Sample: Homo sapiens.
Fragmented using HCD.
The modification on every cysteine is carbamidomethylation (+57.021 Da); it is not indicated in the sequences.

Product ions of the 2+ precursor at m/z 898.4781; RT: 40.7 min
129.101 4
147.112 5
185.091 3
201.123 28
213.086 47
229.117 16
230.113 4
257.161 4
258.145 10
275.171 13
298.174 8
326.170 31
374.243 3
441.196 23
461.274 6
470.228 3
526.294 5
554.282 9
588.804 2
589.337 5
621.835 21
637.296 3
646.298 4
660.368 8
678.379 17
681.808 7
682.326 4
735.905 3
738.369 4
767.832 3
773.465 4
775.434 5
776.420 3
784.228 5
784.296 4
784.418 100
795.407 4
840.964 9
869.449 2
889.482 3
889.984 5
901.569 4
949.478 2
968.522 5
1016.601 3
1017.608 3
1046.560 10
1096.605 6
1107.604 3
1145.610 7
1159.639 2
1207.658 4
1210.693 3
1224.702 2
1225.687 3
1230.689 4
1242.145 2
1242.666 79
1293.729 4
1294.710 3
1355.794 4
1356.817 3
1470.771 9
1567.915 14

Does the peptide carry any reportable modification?
No, none.

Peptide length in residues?
16 residues.

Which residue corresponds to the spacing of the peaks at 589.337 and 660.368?
Gap 71.031: alanine (A), residue mass 71.037.

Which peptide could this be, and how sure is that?
DLPDLPEDKLAQSVQK [confident, 99%]

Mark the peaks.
{"y1": 147.11, "y2": 275.17, "y3": 374.24, "y4": 461.27, "y5": 589.34, "y6": 660.37, "y10": 1145.61, "y11": 1242.67, "y11++": 621.84, "y12++": 678.38, "y13": 1470.77, "y13++": 735.91, "y14++": 784.42, "y15++": 840.96, "b2": 229.12, "b3": 326.17, "b4": 441.20, "b5": 554.28, "y1-H2O": 129.10, "y2-H2O": 257.16, "y2-NH3": 258.15, "a2": 201.12, "a3": 298.17, "p-H2O++": 889.48, "internal PD-CO": 185.09, "internal PD": 213.09, "p-H2O++ iso1": 889.98}

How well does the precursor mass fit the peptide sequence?
Since the calculated m/z is 898.4754, the error works out to +3.0 ppm.

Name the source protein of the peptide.
Hypoxia up-regulated protein 1 (HYOU1, Q9Y4L1), residues 707 to 722.

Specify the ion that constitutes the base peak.
The annotation at m/z 784.418 is y14++, which stands for the last 14 residues (PDLPEDKLAQSVQK), charge 2+.